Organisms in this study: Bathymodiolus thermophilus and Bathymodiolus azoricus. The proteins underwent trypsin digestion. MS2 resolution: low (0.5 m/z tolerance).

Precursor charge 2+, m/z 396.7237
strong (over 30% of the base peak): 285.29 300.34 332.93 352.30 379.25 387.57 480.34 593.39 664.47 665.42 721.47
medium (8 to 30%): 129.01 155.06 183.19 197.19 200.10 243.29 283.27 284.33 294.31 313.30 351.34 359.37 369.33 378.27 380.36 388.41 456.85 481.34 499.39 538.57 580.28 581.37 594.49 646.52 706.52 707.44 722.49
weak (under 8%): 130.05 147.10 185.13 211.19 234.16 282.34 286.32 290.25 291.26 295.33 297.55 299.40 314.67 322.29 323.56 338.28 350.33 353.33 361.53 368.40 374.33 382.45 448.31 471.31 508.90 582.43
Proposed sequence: AGALWFK
Confidence: 0.99
Elemental formula: C40H57N9O8
Monoisotopic mass: 791.4330 Da
Matched intensity: 46%
Cleavages seen: 6 of 6
Observed mass: 791.433 Da
Peak annotations: 129.01: b2, 147.10: y1, 200.10: b3, 294.31: y2, 313.30: b4, 332.93: y5++, 387.57: precursor-H2O++, 471.31: a5, 480.34: y3, 499.39: b5, 593.39: y4, 594.49: y4 iso1, 664.47: y5, 665.42: y5 iso1, 721.47: y6, 722.49: y6 iso1